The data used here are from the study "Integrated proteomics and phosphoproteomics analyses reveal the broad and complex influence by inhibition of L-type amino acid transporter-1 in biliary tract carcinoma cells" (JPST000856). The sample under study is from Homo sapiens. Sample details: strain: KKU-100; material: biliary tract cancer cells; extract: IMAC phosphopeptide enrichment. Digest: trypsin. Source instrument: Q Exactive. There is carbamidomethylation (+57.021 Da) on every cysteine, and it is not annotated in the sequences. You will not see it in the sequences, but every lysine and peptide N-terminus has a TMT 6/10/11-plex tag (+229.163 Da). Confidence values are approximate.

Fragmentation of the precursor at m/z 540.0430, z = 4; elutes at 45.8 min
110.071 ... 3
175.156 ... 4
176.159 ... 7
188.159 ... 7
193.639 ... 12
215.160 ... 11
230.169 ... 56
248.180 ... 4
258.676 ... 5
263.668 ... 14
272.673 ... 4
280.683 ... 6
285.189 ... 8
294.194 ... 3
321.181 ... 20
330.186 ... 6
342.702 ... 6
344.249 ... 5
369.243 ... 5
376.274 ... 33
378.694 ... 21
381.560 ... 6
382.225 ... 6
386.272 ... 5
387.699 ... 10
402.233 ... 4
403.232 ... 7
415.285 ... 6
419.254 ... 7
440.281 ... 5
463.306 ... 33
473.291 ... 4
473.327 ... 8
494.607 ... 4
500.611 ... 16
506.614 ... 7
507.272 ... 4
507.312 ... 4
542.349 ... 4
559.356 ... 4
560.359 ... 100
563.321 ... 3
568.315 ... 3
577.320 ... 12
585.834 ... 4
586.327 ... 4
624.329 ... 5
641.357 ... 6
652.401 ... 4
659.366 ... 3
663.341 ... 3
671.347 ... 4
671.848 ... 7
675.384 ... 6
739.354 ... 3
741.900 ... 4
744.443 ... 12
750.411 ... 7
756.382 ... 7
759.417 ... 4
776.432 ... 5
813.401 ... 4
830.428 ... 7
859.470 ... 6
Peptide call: RAS[Phospho]DDGKLTDPSK
P(correct): 99%
Modifications: phosphorylation on S3
Formula: C80[13C]12H157N21[15N]3O32P
Calculated monoisotopic mass: 2156.1447 Da
Bonds covered: 7 of 12
Neutral mass: 2156.143 Da
Order not fixed by the main ion series: A2-D5, G6-L8
Fragment assignments:
m/z 376.274: y1
m/z 463.306: y2
m/z 560.359: y3
m/z 280.683: y3++
m/z 675.384: y4
m/z 776.432: y5
m/z 652.401: y8++
m/z 386.272: b1
m/z 193.639: b1++
m/z 542.349: y3-H2O
m/z 440.281: b2-NH3
m/z 263.668: b3-H3PO4++
m/z 641.357: b4-H3PO4
m/z 321.181: b4-H3PO4++
m/z 756.382: b5-H3PO4
m/z 378.694: b5-H3PO4++
m/z 813.401: b6-H3PO4
m/z 585.834: b7-H3PO4++
m/z 750.411: b10-H3PO4++
m/z 415.285: internal-GK
m/z 230.169: intact tag